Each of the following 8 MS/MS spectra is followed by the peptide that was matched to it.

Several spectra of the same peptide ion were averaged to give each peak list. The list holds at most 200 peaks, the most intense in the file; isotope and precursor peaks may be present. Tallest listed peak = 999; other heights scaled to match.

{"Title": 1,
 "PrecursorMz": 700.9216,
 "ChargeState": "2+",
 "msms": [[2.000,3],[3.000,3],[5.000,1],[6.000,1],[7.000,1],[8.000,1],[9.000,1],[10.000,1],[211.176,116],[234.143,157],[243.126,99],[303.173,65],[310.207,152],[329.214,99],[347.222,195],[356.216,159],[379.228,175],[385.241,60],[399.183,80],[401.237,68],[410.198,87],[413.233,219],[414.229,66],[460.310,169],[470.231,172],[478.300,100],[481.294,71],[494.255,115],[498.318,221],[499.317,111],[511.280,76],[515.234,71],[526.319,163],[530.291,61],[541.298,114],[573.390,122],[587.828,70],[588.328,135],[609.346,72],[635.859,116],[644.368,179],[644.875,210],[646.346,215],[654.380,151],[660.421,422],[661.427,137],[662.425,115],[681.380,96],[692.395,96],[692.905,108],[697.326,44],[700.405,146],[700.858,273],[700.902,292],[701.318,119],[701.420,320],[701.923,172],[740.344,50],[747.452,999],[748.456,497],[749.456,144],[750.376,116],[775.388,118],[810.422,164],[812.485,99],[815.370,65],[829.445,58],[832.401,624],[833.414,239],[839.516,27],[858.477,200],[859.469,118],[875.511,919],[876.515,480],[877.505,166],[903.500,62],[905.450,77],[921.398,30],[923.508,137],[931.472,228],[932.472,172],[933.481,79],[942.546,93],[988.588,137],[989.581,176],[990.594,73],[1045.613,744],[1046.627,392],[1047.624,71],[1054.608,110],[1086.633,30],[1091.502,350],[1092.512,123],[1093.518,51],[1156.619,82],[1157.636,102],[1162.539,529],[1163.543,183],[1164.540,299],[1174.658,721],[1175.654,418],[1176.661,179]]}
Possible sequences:
- LLEGLQSSLIISK [99%]
Marked peaks: {"234.14": "y2", "329.21": "y3-H2O", "347.22": "y3", "356.22": "b3", "385.24": "a4", "401.24": "internal-SSLI", "413.23": "b4", "414.23": "b4 isotope", "460.31": "y4", "498.32": "a5", "499.32": "a5 isotope", "526.32": "b5", "573.39": "y5", "587.83": "y11++", "635.86": "y12-NH3++", "644.37": "y12++", "644.88": "y12++ isotope", "654.38": "b6", "660.42": "y6", "661.43": "y6 isotope", "662.43": "y6 2nd isotope", "692.40": "parent-NH3++", "692.91": "parent-NH3++ isotope", "747.45": "y7", "748.46": "y7 isotope", "749.46": "y7 2nd isotope", "810.42": "b8-H2O", "858.48": "y8-NH3", "859.47": "y8-NH3 isotope", "875.51": "y8", "876.52": "y8 isotope", "877.51": "y8 2nd isotope", "923.51": "b9-H2O", "988.59": "y9", "1045.61": "y10", "1046.63": "y10 isotope", "1047.62": "y10 2nd isotope", "1054.61": "b10", "1156.62": "y11-H2O", "1157.64": "y11-NH3", "1174.66": "y11", "1175.65": "y11 isotope", "1176.66": "y11 2nd isotope"}

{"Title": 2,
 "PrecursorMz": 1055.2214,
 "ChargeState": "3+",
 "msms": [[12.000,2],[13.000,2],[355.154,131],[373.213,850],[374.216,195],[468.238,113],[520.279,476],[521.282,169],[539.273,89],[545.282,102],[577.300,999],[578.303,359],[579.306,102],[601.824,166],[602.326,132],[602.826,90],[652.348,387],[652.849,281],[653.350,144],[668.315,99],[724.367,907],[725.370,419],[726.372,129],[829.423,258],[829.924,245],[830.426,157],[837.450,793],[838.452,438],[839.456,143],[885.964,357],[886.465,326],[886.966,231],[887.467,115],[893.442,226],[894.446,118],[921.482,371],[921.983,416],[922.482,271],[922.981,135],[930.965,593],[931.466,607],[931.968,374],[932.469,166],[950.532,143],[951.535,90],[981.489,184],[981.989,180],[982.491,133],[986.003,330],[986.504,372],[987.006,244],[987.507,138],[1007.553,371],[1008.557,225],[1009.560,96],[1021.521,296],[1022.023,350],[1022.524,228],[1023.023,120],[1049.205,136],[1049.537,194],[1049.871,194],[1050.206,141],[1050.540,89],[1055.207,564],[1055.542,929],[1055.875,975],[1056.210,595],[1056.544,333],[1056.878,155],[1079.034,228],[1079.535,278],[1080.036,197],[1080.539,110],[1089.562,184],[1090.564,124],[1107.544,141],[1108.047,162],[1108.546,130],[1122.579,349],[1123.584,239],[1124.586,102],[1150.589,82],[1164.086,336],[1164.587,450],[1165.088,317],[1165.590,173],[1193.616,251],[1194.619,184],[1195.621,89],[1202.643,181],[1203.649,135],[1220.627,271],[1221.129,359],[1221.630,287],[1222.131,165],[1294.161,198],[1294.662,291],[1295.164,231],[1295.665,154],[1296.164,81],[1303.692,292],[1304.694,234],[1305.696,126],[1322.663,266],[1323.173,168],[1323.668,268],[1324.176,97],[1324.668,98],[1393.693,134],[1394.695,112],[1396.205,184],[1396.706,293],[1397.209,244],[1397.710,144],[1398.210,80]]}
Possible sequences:
- MGAPPKPDVPVITPQELAEADGILFGFPTR [99%]
Marked peaks: {"355.15": "internal-PQE", "373.21": "y3", "374.22": "y3 isotope", "468.24": "internal-PQEL", "520.28": "y4", "521.28": "y4 isotope", "539.27": "internal-PQELA", "545.28": "b11++", "577.30": "y5", "578.30": "y5 isotope", "579.31": "y5 2nd isotope", "601.82": "b12++", "602.33": "b12++ isotope", "602.83": "b12++ 2nd isotope", "652.35": "b13++", "652.85": "b13++ isotope", "653.35": "b13++ 2nd isotope", "668.32": "internal-PQELAE", "724.37": "y6", "725.37": "y6 isotope", "726.37": "y6 2nd isotope", "829.42": "b16++", "829.92": "b16++ isotope", "830.43": "b16++ 2nd isotope", "837.45": "y7", "838.45": "y7 isotope", "839.46": "y7 2nd isotope", "885.96": "b17++", "886.47": "b17++ isotope", "886.97": "b17++ 2nd isotope", "887.47": "b17++ 3rd isotope", "893.44": "b9", "894.45": "b9 isotope", "921.48": "b18++", "921.98": "b18++ isotope", "922.48": "b18++ 2nd isotope", "922.98": "b18++ 3rd isotope", "930.97": "y17++", "931.47": "y17++ isotope", "931.97": "y17++ 2nd isotope", "932.47": "y17++ 3rd isotope", "950.53": "y8", "951.54": "y8 isotope", "981.49": "y18++", "981.99": "y18++ isotope", "982.49": "y18++ 2nd isotope", "986.00": "b19++", "986.50": "b19++ isotope", "987.01": "b19++ 2nd isotope", "987.51": "b19++ 3rd isotope", "1007.55": "y9", "1008.56": "y9 isotope", "1009.56": "y9 2nd isotope", "1021.52": "b20++", "1022.02": "b20++ isotope", "1022.52": "b20++ 2nd isotope", "1023.02": "b20++ 3rd isotope", "1049.21": "parent-H2O+++", "1049.54": "parent-H2O+++ isotope", "1049.87": "parent-H2O+++ 2nd isotope", "1050.21": "parent-H2O+++ 3rd isotope", "1055.21": "parent+++", "1055.54": "parent+++ isotope", "1055.88": "parent+++ 2nd isotope", "1056.21": "parent+++ 3rd isotope", "1079.03": "b21++", "1079.54": "b21++ isotope", "1080.04": "b21++ 2nd isotope", "1080.54": "b21++ 3rd isotope", "1089.56": "b11", "1090.56": "b11 isotope", "1107.54": "b22++", "1108.05": "b22++ isotope", "1108.55": "b22++ 2nd isotope", "1122.58": "y10", "1123.58": "y10 isotope", "1124.59": "y10 2nd isotope", "1164.09": "b23++", "1164.59": "b23++ isotope", "1165.09": "b23++ 2nd isotope", "1165.59": "b23++ 3rd isotope", "1193.62": "y11", "1194.62": "y11 isotope", "1195.62": "y11 2nd isotope", "1202.64": "b12", "1203.65": "b12 isotope", "1220.63": "b24++", "1221.13": "b24++ isotope", "1221.63": "b24++ 2nd isotope", "1222.13": "b24++ 3rd isotope", "1294.16": "b25++", "1294.66": "b25++ isotope", "1295.16": "b25++ 2nd isotope", "1295.67": "b25++ 3rd isotope", "1303.69": "b13", "1304.69": "b13 isotope", "1305.70": "b13 2nd isotope", "1322.66": "y12", "1323.67": "y12 isotope", "1324.67": "y12 2nd isotope", "1393.69": "y13", "1394.70": "y13 isotope", "1396.21": "b27++", "1396.71": "b27++ isotope", "1397.21": "b27++ 2nd isotope", "1397.71": "b27++ 3rd isotope"}

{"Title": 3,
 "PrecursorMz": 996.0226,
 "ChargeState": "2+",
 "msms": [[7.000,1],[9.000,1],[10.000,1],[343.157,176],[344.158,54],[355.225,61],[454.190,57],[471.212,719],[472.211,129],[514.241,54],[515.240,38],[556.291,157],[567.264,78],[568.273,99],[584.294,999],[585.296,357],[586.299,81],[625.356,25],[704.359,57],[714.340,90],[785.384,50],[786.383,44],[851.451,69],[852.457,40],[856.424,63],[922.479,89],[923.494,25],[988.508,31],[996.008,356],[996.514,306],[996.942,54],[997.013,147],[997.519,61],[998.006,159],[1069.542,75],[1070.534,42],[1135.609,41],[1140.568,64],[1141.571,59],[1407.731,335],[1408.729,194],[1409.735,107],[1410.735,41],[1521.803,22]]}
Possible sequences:
- NDIQIPGLANVAATVMNLH [99%]
Marked peaks: {"343.16": "b3", "344.16": "b3 isotope", "355.23": "internal-IQI", "454.19": "b4-NH3", "471.21": "b4", "472.21": "b4 isotope", "514.24": "y4", "515.24": "y4 isotope", "567.26": "b5-NH3", "584.29": "b5", "585.30": "b5 isotope", "586.30": "b5 2nd isotope", "704.36": "y14++", "714.34": "y6", "785.38": "y7", "786.38": "y7 isotope", "851.45": "b8", "852.46": "b8 isotope", "856.42": "y8", "922.48": "b9", "923.49": "b9 isotope", "996.01": "parent++", "996.51": "parent++ isotope", "997.01": "parent++ 2nd isotope", "997.52": "parent++ 3rd isotope", "1069.54": "y10", "1070.53": "y10 isotope", "1135.61": "b11", "1140.57": "y11", "1141.57": "y11 isotope", "1407.73": "y14", "1408.73": "y14 isotope", "1409.74": "y14 2nd isotope", "1410.74": "y14 3rd isotope"}

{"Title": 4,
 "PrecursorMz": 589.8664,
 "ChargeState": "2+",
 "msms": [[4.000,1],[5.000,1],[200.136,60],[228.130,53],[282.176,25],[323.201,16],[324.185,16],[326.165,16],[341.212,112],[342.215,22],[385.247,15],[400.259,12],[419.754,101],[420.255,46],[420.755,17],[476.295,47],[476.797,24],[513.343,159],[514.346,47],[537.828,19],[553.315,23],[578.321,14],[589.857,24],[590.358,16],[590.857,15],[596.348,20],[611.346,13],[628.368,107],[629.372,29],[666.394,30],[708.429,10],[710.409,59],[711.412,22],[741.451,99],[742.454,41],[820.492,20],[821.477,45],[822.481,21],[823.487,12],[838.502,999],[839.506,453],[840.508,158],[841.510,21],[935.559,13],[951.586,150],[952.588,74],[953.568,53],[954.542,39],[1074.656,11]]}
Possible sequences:
- NLLPLDLRPK [99%]
Marked peaks: {"200.14": "a2", "228.13": "b2", "323.20": "b3-H2O", "324.19": "b3-NH3", "326.17": "internal-PLD", "341.21": "b3", "342.22": "b3 isotope", "400.26": "y3", "419.75": "y7++", "420.26": "y7++ isotope", "420.76": "y7++ 2nd isotope", "476.30": "y8++", "476.80": "y8++ isotope", "513.34": "y4", "514.35": "y4 isotope", "589.86": "parent++", "590.36": "parent++ isotope", "590.86": "parent++ 2nd isotope", "611.35": "y5-NH3", "628.37": "y5", "629.37": "y5 isotope", "741.45": "y6", "742.45": "y6 isotope", "820.49": "y7-H2O", "821.48": "y7-NH3", "822.48": "y7-NH3 isotope", "823.49": "y7-NH3 2nd isotope", "838.50": "y7", "839.51": "y7 isotope", "840.51": "y7 2nd isotope", "841.51": "y7 3rd isotope", "935.56": "b8", "951.59": "y8", "952.59": "y8 isotope"}

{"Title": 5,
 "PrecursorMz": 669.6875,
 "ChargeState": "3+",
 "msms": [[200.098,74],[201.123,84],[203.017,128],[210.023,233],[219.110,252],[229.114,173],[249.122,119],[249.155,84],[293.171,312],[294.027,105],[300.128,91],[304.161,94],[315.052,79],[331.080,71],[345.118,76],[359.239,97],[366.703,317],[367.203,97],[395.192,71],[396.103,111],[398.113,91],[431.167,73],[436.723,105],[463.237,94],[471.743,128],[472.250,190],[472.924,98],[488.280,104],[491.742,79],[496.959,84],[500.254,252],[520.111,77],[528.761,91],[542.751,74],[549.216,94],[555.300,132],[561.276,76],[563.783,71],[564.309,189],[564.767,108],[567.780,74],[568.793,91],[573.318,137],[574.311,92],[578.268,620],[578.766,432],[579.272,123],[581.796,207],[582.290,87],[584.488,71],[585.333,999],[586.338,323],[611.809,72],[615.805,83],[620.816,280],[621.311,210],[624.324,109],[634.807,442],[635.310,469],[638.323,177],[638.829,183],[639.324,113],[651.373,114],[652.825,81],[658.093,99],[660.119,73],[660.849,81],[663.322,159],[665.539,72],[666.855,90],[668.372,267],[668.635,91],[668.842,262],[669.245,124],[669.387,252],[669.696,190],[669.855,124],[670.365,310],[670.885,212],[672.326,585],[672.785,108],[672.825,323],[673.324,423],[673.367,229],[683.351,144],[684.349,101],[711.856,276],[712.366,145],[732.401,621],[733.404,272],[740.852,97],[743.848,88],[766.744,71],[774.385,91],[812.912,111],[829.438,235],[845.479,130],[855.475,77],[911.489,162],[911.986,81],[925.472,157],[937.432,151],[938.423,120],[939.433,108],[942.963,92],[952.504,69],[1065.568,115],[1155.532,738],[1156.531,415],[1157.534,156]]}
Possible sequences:
- NANMAKLQAGYLFPEIAR [99%]
Marked peaks: {"293.17": "y5++", "300.13": "b3", "359.24": "y3", "366.70": "y6++", "367.20": "y6++ isotope", "431.17": "b4", "463.24": "b9-NH3++", "471.74": "b9++", "488.28": "y4", "491.74": "b10-NH3++", "500.25": "b10++", "581.80": "b11++", "582.29": "b11++ isotope", "585.33": "y5", "586.34": "y5 isotope", "624.32": "y11-NH3++", "638.32": "b12++", "638.83": "b12++ isotope", "639.32": "b12++ 2nd isotope", "711.86": "b13++", "712.37": "b13++ isotope", "732.40": "y6", "733.40": "y6 isotope", "845.48": "y7", "911.49": "y16++", "911.99": "y16++ isotope", "1065.57": "y9"}

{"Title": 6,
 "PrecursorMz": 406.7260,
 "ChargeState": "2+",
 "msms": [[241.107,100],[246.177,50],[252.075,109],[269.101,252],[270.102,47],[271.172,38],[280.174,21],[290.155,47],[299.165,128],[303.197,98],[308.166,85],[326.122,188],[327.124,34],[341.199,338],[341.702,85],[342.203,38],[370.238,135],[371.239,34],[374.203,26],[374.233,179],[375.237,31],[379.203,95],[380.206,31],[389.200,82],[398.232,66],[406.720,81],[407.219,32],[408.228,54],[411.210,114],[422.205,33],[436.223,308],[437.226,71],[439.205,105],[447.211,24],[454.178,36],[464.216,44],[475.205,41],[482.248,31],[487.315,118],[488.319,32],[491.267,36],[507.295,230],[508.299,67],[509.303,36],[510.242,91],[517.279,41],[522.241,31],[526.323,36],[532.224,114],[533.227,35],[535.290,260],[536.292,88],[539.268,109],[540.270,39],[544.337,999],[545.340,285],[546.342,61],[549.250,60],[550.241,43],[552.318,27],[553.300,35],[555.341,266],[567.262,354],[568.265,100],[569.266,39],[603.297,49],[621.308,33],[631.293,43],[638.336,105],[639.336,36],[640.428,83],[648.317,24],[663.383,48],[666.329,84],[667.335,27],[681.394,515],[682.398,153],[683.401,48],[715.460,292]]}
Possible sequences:
- MHGLAGVK [99%]
Marked peaks: {"241.11": "a2", "246.18": "y2", "269.10": "b2", "270.10": "b2 isotope", "299.17": "internal-GLAG", "303.20": "y3", "308.17": "internal-HGL", "326.12": "b3", "327.12": "b3 isotope", "341.20": "y7++", "341.70": "y7++ isotope", "342.20": "y7++ 2nd isotope", "374.23": "y4", "375.24": "y4 isotope", "379.20": "internal-HGLA", "380.21": "internal-HGLA isotope", "406.72": "parent++", "407.22": "parent++ isotope", "411.21": "a4", "439.21": "b4", "482.25": "a5", "487.32": "y5", "488.32": "y5 isotope", "510.24": "b5", "539.27": "a6", "540.27": "a6 isotope", "544.34": "y6", "545.34": "y6 isotope", "546.34": "y6 2nd isotope", "549.25": "b6-H2O", "567.26": "b6", "568.27": "b6 isotope", "569.27": "b6 2nd isotope", "638.34": "a7", "639.34": "a7 isotope", "648.32": "b7-H2O", "666.33": "b7", "667.34": "b7 isotope", "681.39": "y7", "682.40": "y7 isotope", "683.40": "y7 2nd isotope"}

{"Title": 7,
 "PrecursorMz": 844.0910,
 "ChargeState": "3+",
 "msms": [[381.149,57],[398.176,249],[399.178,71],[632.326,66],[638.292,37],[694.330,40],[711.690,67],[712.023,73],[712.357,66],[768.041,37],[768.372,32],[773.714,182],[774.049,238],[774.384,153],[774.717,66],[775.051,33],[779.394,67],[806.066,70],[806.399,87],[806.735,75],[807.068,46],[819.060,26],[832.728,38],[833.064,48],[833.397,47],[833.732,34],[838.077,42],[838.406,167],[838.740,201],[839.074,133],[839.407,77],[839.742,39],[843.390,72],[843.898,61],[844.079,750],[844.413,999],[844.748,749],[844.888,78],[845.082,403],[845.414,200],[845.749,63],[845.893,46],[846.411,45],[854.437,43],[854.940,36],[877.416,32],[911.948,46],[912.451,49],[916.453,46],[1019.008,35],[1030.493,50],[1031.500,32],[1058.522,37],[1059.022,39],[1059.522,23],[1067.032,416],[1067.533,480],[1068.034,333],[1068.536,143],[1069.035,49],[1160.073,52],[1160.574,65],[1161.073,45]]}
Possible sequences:
- NPWPNVDAHSGVLLNHFGLSEAR [90%]
Marked peaks: {"381.15": "b3-NH3", "398.18": "b3", "399.18": "internal-NHF", "632.33": "y6", "694.33": "b13++", "711.69": "y20+++", "712.02": "y20+++ isotope", "712.36": "y20+++ 2nd isotope", "773.71": "y21+++", "774.05": "y21+++ isotope", "774.38": "y21+++ 2nd isotope", "774.72": "y21+++ 3rd isotope", "779.39": "y7", "806.07": "y22+++", "806.40": "y22+++ isotope", "806.74": "y22+++ 2nd isotope", "807.07": "y22+++ 3rd isotope", "838.08": "parent-H2O+++", "838.41": "parent-NH3+++", "838.74": "parent-NH3+++ isotope", "839.07": "parent-NH3+++ 2nd isotope", "839.41": "parent-NH3+++ 3rd isotope", "844.08": "parent+++", "844.41": "parent+++ isotope", "844.75": "parent+++ 2nd isotope", "845.08": "parent+++ 3rd isotope", "854.44": "y16++", "854.94": "y16++ isotope", "911.95": "y17++", "912.45": "y17++ isotope", "916.45": "y8", "1030.49": "y9", "1031.50": "y9 isotope", "1058.52": "y20-NH3++", "1059.02": "y20-NH3++ isotope", "1059.52": "y20-NH3++ 2nd isotope", "1067.03": "y20++", "1067.53": "y20++ isotope", "1068.03": "y20++ 2nd isotope", "1068.54": "y20++ 3rd isotope", "1160.07": "y21++", "1160.57": "y21++ isotope", "1161.07": "y21++ 2nd isotope"}

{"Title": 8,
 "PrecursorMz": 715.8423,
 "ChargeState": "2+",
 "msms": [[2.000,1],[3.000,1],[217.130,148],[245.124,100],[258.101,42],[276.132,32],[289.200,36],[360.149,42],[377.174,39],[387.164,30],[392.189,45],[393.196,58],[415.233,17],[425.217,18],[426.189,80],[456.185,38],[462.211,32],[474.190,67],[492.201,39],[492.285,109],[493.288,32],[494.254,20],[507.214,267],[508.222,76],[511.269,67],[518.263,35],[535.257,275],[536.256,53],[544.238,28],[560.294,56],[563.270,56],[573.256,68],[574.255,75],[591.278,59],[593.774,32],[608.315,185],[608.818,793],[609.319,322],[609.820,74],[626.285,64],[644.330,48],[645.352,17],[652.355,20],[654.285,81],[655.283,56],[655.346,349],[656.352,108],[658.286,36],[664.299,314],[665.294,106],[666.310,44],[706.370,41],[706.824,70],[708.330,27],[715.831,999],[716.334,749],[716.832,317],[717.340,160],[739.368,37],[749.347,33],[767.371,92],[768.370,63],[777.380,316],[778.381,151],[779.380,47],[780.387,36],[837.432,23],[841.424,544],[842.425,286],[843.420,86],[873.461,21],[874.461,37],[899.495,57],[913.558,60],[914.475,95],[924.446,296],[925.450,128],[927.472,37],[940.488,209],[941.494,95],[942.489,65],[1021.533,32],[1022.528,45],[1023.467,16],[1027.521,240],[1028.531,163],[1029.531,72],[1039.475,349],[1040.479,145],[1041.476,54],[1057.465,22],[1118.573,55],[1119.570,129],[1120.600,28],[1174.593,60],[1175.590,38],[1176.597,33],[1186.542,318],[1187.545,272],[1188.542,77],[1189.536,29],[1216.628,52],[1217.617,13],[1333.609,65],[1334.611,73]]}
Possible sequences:
- PFFDFLESC[Carbamidomethyl]LR [99%]
Marked peaks: {"217.13": "a2", "245.12": "b2", "392.19": "b3", "507.21": "b4", "508.22": "b4 isotope", "535.26": "y4", "536.26": "y4 isotope", "593.77": "y9++", "626.29": "a5", "654.29": "b5", "655.28": "b5 isotope", "664.30": "y5", "665.29": "y5 isotope", "706.82": "parent-H2O++", "715.83": "parent++", "716.33": "parent++ isotope", "716.83": "parent++ 2nd isotope", "717.34": "parent++ 3rd isotope", "739.37": "a6", "749.35": "b6-H2O", "767.37": "b6", "768.37": "b6 isotope", "777.38": "y6", "778.38": "y6 isotope", "779.38": "y6 2nd isotope", "780.39": "y6 3rd isotope", "924.45": "y7", "925.45": "y7 isotope", "1039.48": "y8", "1040.48": "y8 isotope", "1041.48": "y8 2nd isotope", "1186.54": "y9", "1187.55": "y9 isotope", "1188.54": "y9 2nd isotope", "1189.54": "y9 3rd isotope", "1333.61": "y10", "1334.61": "y10 isotope"}

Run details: Source species: Zea mays. The peptide ions were fragmented by CID.